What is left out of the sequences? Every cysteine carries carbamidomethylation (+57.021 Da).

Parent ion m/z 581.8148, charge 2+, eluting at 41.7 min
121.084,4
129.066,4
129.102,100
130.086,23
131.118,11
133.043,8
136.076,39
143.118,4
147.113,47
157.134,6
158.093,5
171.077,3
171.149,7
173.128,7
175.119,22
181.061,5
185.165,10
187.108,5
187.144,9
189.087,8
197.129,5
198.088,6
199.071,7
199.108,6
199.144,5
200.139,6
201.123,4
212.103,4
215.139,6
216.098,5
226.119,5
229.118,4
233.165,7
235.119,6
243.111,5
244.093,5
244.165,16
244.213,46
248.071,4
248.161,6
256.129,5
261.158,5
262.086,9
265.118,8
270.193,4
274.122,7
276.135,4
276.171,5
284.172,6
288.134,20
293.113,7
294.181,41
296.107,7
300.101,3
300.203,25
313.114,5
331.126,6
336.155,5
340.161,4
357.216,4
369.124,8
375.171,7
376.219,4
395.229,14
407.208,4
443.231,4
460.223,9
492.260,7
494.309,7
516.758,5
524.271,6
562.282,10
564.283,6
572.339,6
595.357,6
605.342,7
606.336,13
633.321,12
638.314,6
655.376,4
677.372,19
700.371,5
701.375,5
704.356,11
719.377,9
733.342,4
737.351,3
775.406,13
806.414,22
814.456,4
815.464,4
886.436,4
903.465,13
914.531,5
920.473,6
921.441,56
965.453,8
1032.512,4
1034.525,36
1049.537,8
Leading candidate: KLDEAGFQVR
Estimated confidence: 99%
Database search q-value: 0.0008
From protein: Molybdenum cofactor sulfurase putative (EHI_194600, C4LZX1)
Residues: 451-460
Protein's organism: Entamoeba histolytica
Measured neutral mass: 1161.615 Da
Residues the ladder does not order: G6-V9
Peak assignments:
158.093 → y1-NH3
175.119 → y1
357.216 → b3
606.336 → y5
677.372 → y6
806.414 → y7
921.441 → y8
1034.525 → y9

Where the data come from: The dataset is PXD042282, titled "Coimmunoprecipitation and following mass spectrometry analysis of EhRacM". Origin (species): Entamoeba histolytica HM-1:IMSS. Recorded for this sample: strain: HM-1:IMSS; material: trophozoites; genotype: empty vector (pEhEx-HA mock); treatment: DSP crosslinking; medium: BIS medium; extract: anti-HA co-immunoprecipitation eluate. Digestion enzyme: trypsin. Analysis was carried out on Orbitrap Fusion Lumos.